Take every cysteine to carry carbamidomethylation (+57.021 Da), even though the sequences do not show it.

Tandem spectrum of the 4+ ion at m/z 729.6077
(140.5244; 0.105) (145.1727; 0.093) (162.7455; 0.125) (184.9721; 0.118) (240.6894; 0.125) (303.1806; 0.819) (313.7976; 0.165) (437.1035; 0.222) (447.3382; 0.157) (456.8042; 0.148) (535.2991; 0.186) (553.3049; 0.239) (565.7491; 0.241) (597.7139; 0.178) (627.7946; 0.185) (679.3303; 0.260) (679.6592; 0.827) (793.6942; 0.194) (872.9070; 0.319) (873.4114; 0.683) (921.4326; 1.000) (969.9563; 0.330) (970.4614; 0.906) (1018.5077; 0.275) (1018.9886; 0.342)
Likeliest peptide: PSLGPTPTEPPPPYSFRPEEYTGDQR
Confidence: 90%
Molecular formula: C131H191N33O43
Monoisotopic mass: 2914.3774 Da
Mass error: +8.3 ppm
Explained intensity: 50%
Bond coverage: 7 of 25
From protein: Transmembrane protein 92 (TMEM92, Q6UXU6)
Protein's organism: Homo sapiens
Residues whose order the peaks leave open: P1-L3, G4-T6, P7-E9, P13-D24, Q25-R26
Peak annotations:
303.1806 y2
872.9070 y14²⁺
921.4326 y15²⁺
969.9563 y16²⁺
1018.5077 y17²⁺
679.3303 y17³⁺
873.4114 y23³⁺
553.3049 b6
535.2991 b6-H2O

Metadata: Biological source: Homo sapiens. Digestion enzyme: trypsin. Fragmentation used: HCD.